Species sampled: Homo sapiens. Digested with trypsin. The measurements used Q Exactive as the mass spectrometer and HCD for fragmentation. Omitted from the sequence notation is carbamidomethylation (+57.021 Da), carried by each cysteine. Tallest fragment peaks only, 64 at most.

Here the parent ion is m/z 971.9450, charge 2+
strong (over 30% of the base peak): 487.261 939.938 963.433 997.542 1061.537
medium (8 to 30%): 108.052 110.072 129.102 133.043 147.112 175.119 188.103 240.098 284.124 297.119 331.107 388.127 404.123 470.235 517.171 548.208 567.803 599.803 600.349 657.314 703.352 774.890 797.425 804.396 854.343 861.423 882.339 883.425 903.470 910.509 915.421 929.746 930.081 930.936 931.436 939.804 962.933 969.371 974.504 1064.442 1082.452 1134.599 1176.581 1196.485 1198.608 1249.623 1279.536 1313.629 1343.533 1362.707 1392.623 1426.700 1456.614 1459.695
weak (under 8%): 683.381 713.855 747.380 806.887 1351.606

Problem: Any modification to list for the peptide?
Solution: Yes, it has acetylation on the N-terminus and oxidation on M12.

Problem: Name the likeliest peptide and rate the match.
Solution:
1. [+42.0106]-AGCGEIDHSINM[+15.9949]LPTNR (0.99)

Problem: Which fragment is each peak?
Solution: 487.261 = y4, 939.938 = p-CH4SO++, 997.542 = y9-CH4SO, 963.433 = p-NH3++, 1061.537 = y9, 517.171 = b5, 861.423 = y7, 1249.623 = y11-CH4SO, 882.339 = b8, 175.119 = y1, 1134.599 = y10-CH4SO, 331.107 = b3, 797.425 = y7-CH4SO, 1313.629 = y11, 962.933 = p-H2O++, 969.371 = b9, 910.509 = y8-CH4SO, 1198.608 = y10, 404.123 = int GCGE, 600.349 = y5, 110.072 = Imm-H, 470.235 = y4-NH3, 599.803 = y10++, 1392.623 = b13-CH4SO, 915.421 = y16++, 388.127 = b4, 1456.614 = b13, 1196.485 = b11, 133.043 = Imm-C(cam), 1343.533 = b12, 974.504 = y8, 1064.442 = b10-H2O, 1426.700 = y12, 1082.452 = b10, 774.890 = y14-CH4SO++, 854.343 = a8, 657.314 = y11++, 1362.707 = y12-CH4SO, 1279.536 = b12-CH4SO, 567.803 = y10-CH4SO++, 713.855 = y12++, 747.380 = y6, 806.887 = y14++, 683.381 = y6-CH4SO

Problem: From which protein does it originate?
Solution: E3 ubiquitin-protein ligase RNF146 (RNF146, Q9NTX7), residues 3 to 19.